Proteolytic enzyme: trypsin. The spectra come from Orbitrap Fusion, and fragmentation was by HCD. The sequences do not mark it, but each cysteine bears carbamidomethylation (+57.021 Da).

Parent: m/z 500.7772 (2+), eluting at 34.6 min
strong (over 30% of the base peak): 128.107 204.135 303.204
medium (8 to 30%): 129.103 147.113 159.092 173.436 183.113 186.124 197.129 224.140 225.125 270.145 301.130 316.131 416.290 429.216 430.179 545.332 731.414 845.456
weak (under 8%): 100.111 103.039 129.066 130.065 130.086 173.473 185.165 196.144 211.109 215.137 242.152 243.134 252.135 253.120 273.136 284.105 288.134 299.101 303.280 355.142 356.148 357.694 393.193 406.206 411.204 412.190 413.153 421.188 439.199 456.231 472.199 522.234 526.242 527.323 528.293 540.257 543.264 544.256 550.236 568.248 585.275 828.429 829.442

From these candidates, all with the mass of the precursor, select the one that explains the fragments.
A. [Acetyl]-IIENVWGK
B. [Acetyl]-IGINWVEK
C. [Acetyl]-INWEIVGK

Chosen: C ([Acetyl]-INWEIVGK). Matched b and y ions per candidate: 3 for A, 2 for B and 10 for C.

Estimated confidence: 0.85
Peak annotations: a1 = 128.107; y2 = 204.135; y3 = 303.204; int(WE) = 316.131; y6 = 731.414; b2 = 270.145; y4 = 416.290; y5 = 545.332; y1-H2O = 129.103; int(WEI) = 429.216; int(NW) = 301.130; y1 = 147.113; y7 = 845.456; y2-H2O = 186.124; W immonium = 159.092; int(EI-H2O) = 225.125; b3-NH3 = 439.199; b4-NH3 = 568.248; b2-NH3 = 253.120; y1-NH3 = 130.086; y7-NH3 = 828.429; int(NW-CO) = 273.136; int(EI) = 243.134; b2-H2O = 252.135; b4 = 585.275; b3 = 456.231; y5-H2O = 527.323; a2 = 242.152; int(WEI-H2O) = 411.204; y6-NH3++ = 357.694; int(WE-CO) = 288.134